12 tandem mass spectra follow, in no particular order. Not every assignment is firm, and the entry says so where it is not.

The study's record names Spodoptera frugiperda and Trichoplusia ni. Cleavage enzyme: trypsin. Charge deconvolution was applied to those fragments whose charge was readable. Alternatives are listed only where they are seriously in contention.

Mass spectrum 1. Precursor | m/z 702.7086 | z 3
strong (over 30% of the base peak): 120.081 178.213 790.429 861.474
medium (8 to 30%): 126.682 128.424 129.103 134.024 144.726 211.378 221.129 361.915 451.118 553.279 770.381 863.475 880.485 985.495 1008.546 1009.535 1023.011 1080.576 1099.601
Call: ISKPPIDEFAFASVDTQIK
Probability correct: 0.60
Labelled peaks: 120.081 is F immonium; 129.103 is y1-18; 790.429 is y7; 861.474 is y8; 880.485 is b8; 1008.546 is y9; 1009.535 is b9-18; 1080.576 is b10-18

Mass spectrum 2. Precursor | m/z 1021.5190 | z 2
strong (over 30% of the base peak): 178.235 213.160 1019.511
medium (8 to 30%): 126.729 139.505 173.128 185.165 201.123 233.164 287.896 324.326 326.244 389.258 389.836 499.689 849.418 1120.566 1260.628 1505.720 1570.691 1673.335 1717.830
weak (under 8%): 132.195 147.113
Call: IVIFGSTGM[Oxidation]TGLC[Carbamidomethyl]ATEAAVK
Probability correct: 0.90
Matched intensity: 57%
Labelled peaks: 147.113 is y1; 185.165 is a2; 213.160 is b2; 326.244 is b3; 849.418 is y8; 1019.511 is y10; 1120.566 is y11; 1260.628 is y13-64; 1505.720 is y16-64

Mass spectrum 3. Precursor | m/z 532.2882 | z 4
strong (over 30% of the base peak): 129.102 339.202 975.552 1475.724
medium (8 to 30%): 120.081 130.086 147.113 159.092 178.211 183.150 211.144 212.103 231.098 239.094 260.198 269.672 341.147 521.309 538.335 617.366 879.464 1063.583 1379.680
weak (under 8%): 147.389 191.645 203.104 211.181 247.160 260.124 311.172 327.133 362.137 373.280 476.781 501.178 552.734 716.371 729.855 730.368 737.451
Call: AKPIQIPNEC[Carbamidomethyl]PFKDDILK
Probability correct: 0.90
Matched intensity: 68%
Labelled peaks: 120.081 is F immonium; 129.102 is y1-18; 130.086 is y1-17; 147.113 is y1; 183.150 is PI-28 internal; 211.144 is PI internal; 212.103 is PN internal; 260.198 is y2; 269.672 is b5^2+; 339.202 is PIQ internal; 341.147 is PNE internal; 373.280 is y3; 501.178 is PNEC[Carbamidomethyl] internal; 521.309 is b5-17; 538.335 is b5; 729.855 is y12-17^2+; 975.552 is y8; 1475.724 is y12

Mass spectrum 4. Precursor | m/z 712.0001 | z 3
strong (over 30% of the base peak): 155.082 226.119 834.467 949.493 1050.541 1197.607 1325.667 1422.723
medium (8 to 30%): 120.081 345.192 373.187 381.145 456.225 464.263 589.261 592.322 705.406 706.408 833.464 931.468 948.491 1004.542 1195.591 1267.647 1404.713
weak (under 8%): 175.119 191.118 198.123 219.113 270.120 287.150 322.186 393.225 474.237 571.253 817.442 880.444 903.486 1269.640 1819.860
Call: QWPDQHFSEVTFNIEEK
Probability correct: 0.60
Labelled peaks: 120.081 is F immonium; 287.150 is a2; 880.444 is y7; 1195.591 is y10; 1819.860 is y15

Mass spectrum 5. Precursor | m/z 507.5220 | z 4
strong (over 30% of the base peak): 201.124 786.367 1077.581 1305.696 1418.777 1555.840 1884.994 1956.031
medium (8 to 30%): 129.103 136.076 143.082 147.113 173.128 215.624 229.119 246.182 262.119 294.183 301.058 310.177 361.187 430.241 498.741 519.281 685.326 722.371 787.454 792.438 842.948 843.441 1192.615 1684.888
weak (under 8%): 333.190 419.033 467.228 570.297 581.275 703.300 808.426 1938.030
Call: AASLEHLLDERPPPAPASR
Probability correct: 0.99
Matched intensity: 68%
Labelled peaks: 143.082 is b2; 173.128 is SL-28 internal; 201.124 is SL internal; 215.624 is y4^2+; 229.119 is LD internal; 333.190 is y3; 430.241 is y4; 467.228 is SLEH internal; 519.281 is y14^3+; 792.438 is y8; 842.948 is y15^2+; 1077.581 is y10; 1192.615 is y11; 1305.696 is y12; 1418.777 is y13; 1555.840 is y14; 1684.888 is y15; 1884.994 is y17; 1938.030 is y18-18; 1956.031 is y18

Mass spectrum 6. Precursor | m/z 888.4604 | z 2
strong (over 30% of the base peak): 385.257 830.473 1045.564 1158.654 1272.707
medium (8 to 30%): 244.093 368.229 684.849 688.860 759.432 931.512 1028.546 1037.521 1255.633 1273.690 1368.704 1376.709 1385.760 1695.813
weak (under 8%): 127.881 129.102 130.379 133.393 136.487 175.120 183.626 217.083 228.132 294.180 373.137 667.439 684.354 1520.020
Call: SSSELNLNTASTSVPIR
Probability correct: 0.99
Matched intensity: 68%
Labelled peaks: 175.120 is y1; 217.083 is SE internal; 228.132 is LN internal; 244.093 is b3-18; 368.229 is y3-17; 373.137 is b4-18; 385.257 is y3; 759.432 is y7; 830.473 is y8; 931.512 is y9; 1028.546 is y10-17; 1045.564 is y10; 1158.654 is y11; 1272.707 is y12; 1385.760 is y13

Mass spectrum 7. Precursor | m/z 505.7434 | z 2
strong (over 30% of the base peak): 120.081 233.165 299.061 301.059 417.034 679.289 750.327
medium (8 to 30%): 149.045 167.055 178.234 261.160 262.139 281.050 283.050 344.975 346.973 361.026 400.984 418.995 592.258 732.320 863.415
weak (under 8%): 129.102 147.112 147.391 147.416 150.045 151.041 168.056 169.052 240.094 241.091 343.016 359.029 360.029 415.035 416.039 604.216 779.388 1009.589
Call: FLASGGTDDK
Probability correct: 0.99
Matched intensity: 48%
Labelled peaks: 120.081 is F immonium; 129.102 is y1-18; 147.112 is y1; 233.165 is a2; 261.160 is b2; 262.139 is y2; 592.258 is y6; 679.289 is y7; 732.320 is y8-18; 750.327 is y8; 863.415 is y9

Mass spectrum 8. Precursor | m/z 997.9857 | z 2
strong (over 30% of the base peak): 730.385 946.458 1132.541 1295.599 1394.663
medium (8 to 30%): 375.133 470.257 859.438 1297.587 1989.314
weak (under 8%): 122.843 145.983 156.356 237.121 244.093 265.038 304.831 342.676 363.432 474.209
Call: ILNEMVYWSEPTASQAR
Probability correct: 0.90
Matched intensity: 81%
Labelled peaks: 244.093 is NE internal; 375.133 is NEM internal; 470.257 is b4; 730.385 is y7; 859.438 is y8; 946.458 is y9; 1132.541 is y10; 1295.599 is y11; 1394.663 is y12

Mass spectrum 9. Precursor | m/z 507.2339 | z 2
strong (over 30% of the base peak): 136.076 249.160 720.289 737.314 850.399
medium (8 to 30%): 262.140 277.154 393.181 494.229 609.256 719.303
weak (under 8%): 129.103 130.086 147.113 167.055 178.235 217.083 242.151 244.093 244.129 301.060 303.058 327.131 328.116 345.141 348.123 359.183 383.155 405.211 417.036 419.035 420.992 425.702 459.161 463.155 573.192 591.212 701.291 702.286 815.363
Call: YLQDTMDK
Probability correct: 0.99
Matched intensity: 91%
Labelled peaks: 129.103 is y1-18; 130.086 is y1-17; 136.076 is Y immonium; 147.113 is y1; 217.083 is DT internal; 242.151 is LQ internal; 244.093 is QD internal; 244.129 is y2-18; 249.160 is a2; 262.140 is y2; 277.154 is b2; 327.131 is QDT-18 internal; 345.141 is QDT internal; 348.123 is DTM internal; 393.181 is y3; 405.211 is b3; 425.702 is y7^2+; 494.229 is y4; 609.256 is y5; 719.303 is y6-18; 720.289 is y6-17; 737.314 is y6; 850.399 is y7

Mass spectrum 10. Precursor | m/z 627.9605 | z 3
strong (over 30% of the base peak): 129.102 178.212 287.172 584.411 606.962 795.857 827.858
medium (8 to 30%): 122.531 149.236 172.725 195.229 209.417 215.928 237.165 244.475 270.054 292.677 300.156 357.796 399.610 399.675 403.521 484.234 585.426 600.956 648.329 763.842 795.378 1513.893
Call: KVEAVMENADM[Oxidation]SEREK
Probability correct: 0.50
Could also be: KVEAVM[Oxidation]ENADMSEREK (confidence 0.05)
Labelled peaks under the best match: 129.102 is y1-18; 648.329 is y5; 795.378 is y6; 795.857 is y14-64^2+; 827.858 is y14^2+

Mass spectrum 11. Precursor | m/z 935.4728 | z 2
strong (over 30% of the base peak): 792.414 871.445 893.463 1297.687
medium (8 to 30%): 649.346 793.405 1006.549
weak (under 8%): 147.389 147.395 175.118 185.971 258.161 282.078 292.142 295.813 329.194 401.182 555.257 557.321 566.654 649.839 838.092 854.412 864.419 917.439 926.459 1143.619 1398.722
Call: VWDATPGHITPGHATPGR
Probability correct: 0.99
Matched intensity: 66%
Labelled peaks: 175.118 is y1; 258.161 is a2; 292.142 is PGH internal; 329.194 is y3; 401.182 is b3; 555.257 is b5-18; 649.346 is y13^2+; 792.414 is y8; 893.463 is y9; 926.459 is precursor-18^2+; 1006.549 is y10; 1143.619 is y11; 1297.687 is y13; 1398.722 is y14

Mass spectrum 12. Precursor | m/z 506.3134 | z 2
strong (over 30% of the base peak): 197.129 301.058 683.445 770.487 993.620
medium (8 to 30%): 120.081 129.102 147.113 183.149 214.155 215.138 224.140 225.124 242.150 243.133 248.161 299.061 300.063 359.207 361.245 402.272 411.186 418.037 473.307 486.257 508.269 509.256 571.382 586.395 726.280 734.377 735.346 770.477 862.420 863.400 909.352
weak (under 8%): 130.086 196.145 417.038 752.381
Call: QLSPLALAAK
Probability correct: 0.99
Matched intensity: 32%
Labelled peaks: 129.102 is y1-18; 130.086 is y1-17; 147.113 is y1; 214.155 is a2; 224.140 is b2-18; 225.124 is b2-17; 242.150 is b2; 402.272 is y4; 473.307 is y5; 586.395 is y6; 683.445 is y7; 770.477 is y8